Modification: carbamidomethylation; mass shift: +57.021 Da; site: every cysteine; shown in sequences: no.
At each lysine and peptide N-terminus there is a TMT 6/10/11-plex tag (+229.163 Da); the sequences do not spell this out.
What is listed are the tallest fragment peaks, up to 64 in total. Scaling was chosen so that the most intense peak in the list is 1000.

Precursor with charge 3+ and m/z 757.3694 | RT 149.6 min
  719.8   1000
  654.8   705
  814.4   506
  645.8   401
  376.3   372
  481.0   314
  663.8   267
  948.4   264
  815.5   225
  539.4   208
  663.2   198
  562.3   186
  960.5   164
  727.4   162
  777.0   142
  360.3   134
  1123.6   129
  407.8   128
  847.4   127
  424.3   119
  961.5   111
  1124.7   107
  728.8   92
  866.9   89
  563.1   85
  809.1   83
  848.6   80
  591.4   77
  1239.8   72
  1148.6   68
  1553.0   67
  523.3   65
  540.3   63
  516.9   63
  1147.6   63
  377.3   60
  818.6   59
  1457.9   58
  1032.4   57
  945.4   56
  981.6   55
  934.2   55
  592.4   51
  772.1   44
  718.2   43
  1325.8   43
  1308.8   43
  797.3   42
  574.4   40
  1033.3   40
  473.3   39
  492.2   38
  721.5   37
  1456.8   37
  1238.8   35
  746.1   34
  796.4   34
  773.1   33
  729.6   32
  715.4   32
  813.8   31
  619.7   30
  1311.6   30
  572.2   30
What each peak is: b4++ (360.3) | y1 (376.3) | y1 isotope (377.3) | y4++ (407.8) | b5++ (424.3) | y5++ (473.3) | b6++ (481.0) | b2 (492.2) | y6++ (516.9) | y2 (539.4) | y2 isotope (540.3) | b7++ (562.3) | y7++ (574.4) | b3 (591.4) | b9++ (663.8) | b10-H2O++ (719.8) | b10++ (728.8) | y4-H2O (796.4) | b11++ (809.1) | y4 (814.4) | y4 isotope (815.5) | b5 (847.4) | y5 (945.4) | b13++ (948.4) | b6 (960.5) | b6 isotope (961.5) | y6 (1032.4) | y6 isotope (1033.3) | b7 (1123.6) | b7 isotope (1124.7) | y7 (1147.6) | b8 (1238.8) | b9 (1325.8) | b10 (1456.8)
Call: DFVQQLYDSMCDYK (firm)
Calculated monoisotopic mass: 2269.0801 Da
Share of listed intensity explained: 65%
Cleavages seen: 12 of 13
Source protein: E3 ubiquitin-protein ligase HERC2 (PAPYR_6903, A0ABQ8UH86)
Protein positions: 3489-3502
Species: Paratrimastix pyriformis
Order not fixed by the main ion series: D1-F2

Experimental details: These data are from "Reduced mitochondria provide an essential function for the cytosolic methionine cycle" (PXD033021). Species of origin: Paratrimastix pyriformis. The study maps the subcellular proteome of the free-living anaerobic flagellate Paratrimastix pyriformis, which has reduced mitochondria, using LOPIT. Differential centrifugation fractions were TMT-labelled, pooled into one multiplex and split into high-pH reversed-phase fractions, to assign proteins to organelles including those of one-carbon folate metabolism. Sample details: material: cells; tmt channels: differential centrifugation subcellular fractions (LOPIT). The proteins underwent trypsin digestion. Spectra from Orbitrap Fusion, fragmentation method CID. MS2 resolution: low (0.5 m/z tolerance).